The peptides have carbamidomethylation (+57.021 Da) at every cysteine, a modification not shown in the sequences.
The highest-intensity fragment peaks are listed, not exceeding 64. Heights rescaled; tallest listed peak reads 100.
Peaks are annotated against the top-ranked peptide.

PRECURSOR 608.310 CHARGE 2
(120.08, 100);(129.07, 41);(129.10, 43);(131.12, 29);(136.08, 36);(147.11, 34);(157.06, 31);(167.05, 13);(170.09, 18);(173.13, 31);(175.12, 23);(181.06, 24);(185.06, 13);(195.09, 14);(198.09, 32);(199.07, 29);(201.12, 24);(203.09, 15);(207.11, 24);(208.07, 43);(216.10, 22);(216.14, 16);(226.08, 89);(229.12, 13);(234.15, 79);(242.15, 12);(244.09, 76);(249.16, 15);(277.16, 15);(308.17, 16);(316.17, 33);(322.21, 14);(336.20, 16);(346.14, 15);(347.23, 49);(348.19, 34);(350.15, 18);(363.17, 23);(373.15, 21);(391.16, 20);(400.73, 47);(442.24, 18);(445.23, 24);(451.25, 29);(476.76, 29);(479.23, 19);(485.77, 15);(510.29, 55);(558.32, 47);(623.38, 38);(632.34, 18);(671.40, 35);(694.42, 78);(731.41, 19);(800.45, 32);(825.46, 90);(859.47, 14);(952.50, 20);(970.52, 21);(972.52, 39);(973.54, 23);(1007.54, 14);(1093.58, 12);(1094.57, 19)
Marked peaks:
y1 +K: 147.11
y2 +S: 234.15
y3 +L: 347.23
y4 +Y: 510.29
y5 +L: 623.38
y6 +A: 694.42
y7 +M: 825.46
y8 +F: 972.52
b1 +(ac)-N: 157.06
b2 +S: 244.09
b3 +F: 391.16
y1-H2O: 129.10
y2-H2O: 216.14
b2-H2O: 226.08
b3-H2O: 373.15
a1: 129.07
a2: 216.10
a3: 363.17
int(LS-CO): 173.13
int(LS): 201.12
int(MA): 203.09
int(LY-CO): 249.16
int(LY): 277.16
int(MAL): 316.17
int(ALY): 348.19
int(FMA): 350.15
int(MALY): 479.23
F immonium: 120.08
Y immonium: 136.08
Top hit: (ac)-NSFMALYLSK - 0.90
Modifications: acetylation on the N-terminus; Intensity explained: 60%; Bonds covered: 9 of 9; Source protein: Laminin subunit alpha-3 (LAMA3, Q16787); Residues: 3032-3041; Species: Homo sapiens; Measured neutral mass: 1214.605 Da; Order taken from the database: none

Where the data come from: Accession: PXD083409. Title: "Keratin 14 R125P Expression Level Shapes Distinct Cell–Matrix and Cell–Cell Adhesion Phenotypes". The sample originates from Homo sapiens. The sample: material: integrin adhesion complexes from keratinocytes; time: 72 h culture; extract: DTBP-crosslinked integrin adhesion complex isolation, in-gel trypsin digestion. Enzyme: trypsin. Which instrument? Q Exactive HF.